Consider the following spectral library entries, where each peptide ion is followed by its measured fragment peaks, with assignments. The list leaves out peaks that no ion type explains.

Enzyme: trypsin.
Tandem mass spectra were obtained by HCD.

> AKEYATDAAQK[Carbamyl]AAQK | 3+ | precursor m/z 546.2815
(115.0868, 7) [int AA-CO]; (129.1023, 100) [y1-H2O]; (130.0864, 24) [y1-NH3]; (136.0757, 38) [imm Y]; (143.0814, 9) [int AA]
(147.1127, 28) [y1]; (159.0767, 6) [int DA-CO]; (187.0712, 8) [int DA]; (200.1028, 14) [int AQ]; (200.1395, 12) [b2]
(217.0821, 9) [int TD]; (257.1606, 8) [y2-H2O]; (258.1443, 20) [y2-NH3]; (265.1181, 10) [int EY-CO]; (271.1401, 6) [int AAQ]
(275.1709, 10) [y2]; (288.1188, 7) [int ATD]; (293.1123, 8) [int EY]; (311.1703, 11) [b3-H2O]; (329.1817, 11) [b3]
(346.2086, 17) [y3]; (417.2471, 25) [y4]; (492.2433, 6) [b4]; (571.3192, 11) [y5-NH3]; (588.3502, 7) [y5]
(699.3835, 7) [y6-NH3]; (779.3555, 15) [b7]; (850.3923, 7) [b8]
Estimated probability: 90%

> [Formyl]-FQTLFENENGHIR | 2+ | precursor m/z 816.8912
(120.0809, 100) [imm F]; (148.0753, 13) [a1]; (158.0921, 14) [y1-NH3]; (175.1188, 70) [y1]; (176.0703, 13) [b1]
(288.2034, 11) [y2]; (304.1285, 38) [b2]; (387.1656, 43) [b3-H2O]; (405.1789, 12) [b3]; (839.4097, 13) [y7]
(968.4526, 11) [y8]; (1115.5255, 27) [y9]
Estimated probability: 90%